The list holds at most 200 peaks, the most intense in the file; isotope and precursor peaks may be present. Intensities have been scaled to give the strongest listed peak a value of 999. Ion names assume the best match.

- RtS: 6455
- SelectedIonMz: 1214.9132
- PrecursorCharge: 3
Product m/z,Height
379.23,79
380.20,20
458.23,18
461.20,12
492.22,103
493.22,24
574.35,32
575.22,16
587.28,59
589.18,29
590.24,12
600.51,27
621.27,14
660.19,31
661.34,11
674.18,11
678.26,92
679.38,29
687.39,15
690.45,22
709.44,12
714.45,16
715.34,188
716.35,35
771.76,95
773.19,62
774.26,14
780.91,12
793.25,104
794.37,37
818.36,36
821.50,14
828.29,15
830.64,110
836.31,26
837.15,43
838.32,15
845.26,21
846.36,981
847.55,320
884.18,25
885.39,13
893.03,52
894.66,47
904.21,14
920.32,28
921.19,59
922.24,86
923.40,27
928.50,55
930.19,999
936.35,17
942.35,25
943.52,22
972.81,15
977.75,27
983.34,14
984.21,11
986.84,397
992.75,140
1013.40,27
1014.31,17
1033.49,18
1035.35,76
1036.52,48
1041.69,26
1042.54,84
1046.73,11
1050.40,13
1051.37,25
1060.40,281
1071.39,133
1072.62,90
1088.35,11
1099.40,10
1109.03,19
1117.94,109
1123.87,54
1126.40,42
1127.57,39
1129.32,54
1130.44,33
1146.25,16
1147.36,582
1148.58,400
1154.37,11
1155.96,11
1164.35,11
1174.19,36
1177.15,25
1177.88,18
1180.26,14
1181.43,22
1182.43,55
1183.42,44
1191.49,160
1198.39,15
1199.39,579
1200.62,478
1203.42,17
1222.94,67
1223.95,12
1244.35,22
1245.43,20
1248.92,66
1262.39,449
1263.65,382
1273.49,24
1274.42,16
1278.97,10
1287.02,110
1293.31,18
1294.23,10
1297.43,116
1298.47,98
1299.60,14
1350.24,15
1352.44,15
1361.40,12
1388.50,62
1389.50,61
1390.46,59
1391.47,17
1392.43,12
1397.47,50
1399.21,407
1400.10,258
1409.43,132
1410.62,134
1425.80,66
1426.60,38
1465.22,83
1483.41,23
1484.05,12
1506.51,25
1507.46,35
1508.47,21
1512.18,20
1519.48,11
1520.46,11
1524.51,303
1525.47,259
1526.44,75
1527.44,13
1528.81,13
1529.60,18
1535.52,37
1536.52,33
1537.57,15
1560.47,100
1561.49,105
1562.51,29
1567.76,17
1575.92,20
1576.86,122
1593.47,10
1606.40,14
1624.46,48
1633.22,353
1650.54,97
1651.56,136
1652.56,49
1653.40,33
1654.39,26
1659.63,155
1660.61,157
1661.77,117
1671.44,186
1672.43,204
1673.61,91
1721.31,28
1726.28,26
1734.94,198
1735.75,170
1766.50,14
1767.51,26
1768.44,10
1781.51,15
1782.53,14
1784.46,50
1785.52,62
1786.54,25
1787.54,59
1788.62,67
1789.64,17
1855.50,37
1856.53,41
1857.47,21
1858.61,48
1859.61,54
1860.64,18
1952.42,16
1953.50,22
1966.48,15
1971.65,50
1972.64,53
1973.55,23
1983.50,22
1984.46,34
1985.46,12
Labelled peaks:
| m/z | ion |
|---|---|
| 492.22 | y4 |
| 678.26 | y6 +GE |
| 793.25 | y7 +D |
| 922.24 | y8 +E |
| 1147.36 | y10 +PQ |
| 1262.39 | y11 +D |
| 1409.43 | y12 +F |
| 1524.51 | y13 +D |
| 1671.44 | y14 +F |
| 836.31 | y14^2 |
| 928.50 | y16^2 +AL |
| 992.75 | y17^2 +Q |
| 1287.02 | y22^2 |
| 1399.21 | y24^2 +PQ |
| 587.28 | b3 +[+229.1629]-DIE |
| 715.34 | b4 +Q |
| 846.36 | b5 +M |
| 1071.39 | b7 +PQ |
| 1199.39 | b8 +Q |
| 1397.47 | b10 +PT |
| 1560.47 | b11 +Y |
| 1659.63 | b12 +V |
| 930.19 | b14^2 +QA |
| 986.84 | b15^2 +L |
| 1060.40 | b16^2 +F |
| 1117.94 | b17^2 +D |
| 1191.49 | b18^2 +F |
| 1297.43 | b20^2 +DP |
| 1633.22 | b26^2 |
| 1734.94 | b28^2 +GF |
| 660.19 | y6-H2O |
| 1129.32 | y10-H2O |
| 1506.51 | y13-H2O |
| 1507.46 | y13-NH3 |
| 1181.43 | b8-H2O |
| 493.22 | y4 M+1 |
| 661.34 | y6-H2O M+1 |
| 679.38 | y6 M+1 |
| 716.35 | b4 M+1 |
| 794.37 | y7 M+1 |
| 847.55 | b5 M+1 |
| 923.40 | y8 M+1 |
| 1410.62 | y12 M+1 |
| 1508.47 | y13-NH3 M+1 |
| 1525.47 | y13 M+1 |
| 1561.49 | b11 M+1 |
| 1660.61 | b12 M+1 |
| 1672.43 | y14 M+1 |
Shortlist:
- [+229.1629]-DIEQMPQQPTYVQALFDFDPQEDGELGFR: 99%
Precursor mass error: -0.3 ppm
Bonds covered: 22 of 28
From protein: Growth factor receptor-bound protein 2 (Grb2, Q60631)
Position in protein: 150-178
Species: Mus musculus
Neutral mass: 3641.718 Da
Order not shown by the fragments: D1-E3, P6-Q7, P9-T10, G24-E25, G27-F28

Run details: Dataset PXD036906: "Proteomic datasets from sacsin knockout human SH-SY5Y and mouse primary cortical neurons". The sample was sourced from Mus musculus. Protein cleavage by trypsin. The data were collected using CID fragmentation. Fragments were measured at unit resolution, so match them within 0.5 m/z.